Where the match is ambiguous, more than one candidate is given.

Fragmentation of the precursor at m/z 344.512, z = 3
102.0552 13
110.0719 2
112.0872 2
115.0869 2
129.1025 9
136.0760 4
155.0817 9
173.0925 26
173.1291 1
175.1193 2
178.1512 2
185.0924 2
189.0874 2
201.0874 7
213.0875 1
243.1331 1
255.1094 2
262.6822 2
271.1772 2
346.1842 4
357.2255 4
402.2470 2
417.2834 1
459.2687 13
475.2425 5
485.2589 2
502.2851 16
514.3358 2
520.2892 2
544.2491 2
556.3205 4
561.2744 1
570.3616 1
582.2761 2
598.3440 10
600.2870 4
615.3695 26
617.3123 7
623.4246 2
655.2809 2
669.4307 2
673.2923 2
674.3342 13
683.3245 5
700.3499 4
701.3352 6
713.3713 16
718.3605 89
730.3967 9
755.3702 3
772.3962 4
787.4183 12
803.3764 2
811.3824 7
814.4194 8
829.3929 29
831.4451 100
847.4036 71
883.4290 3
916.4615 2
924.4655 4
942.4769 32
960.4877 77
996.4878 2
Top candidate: AETDRGNRL
Match confidence: toss-up, 60%
Could also be: LAETDRGNR [toss-up, 40%]
The evidence is split between these peptides.
Identified fragments under the best match: 102.0552 -> imm. E; 112.0872 -> imm. R-NH3; 173.0925 -> a2+; 201.0874 -> b2+; 271.1772 -> y2-NH3+; 402.2470 -> y3+; 459.2687 -> y4+; 598.3440 -> y5-NH3+; 615.3695 -> y5+; 713.3713 -> y6-NH3+; 730.3967 -> y6+; 814.4194 -> y7-NH3+; 831.4451 -> y7+; 942.4769 -> y8-H2O+; 960.4877 -> y8+

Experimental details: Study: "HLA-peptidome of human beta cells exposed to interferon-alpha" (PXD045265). The biological material was derived from Homo sapiens. Conditions of this sample: strain: ECN90 beta-cell line; material: pancreatic beta cells; treatment: interferon-alpha; fraction: odd HPLC fractions pool. The analysis was done without digesting the sample with a protease. The data come from Q Exactive HF.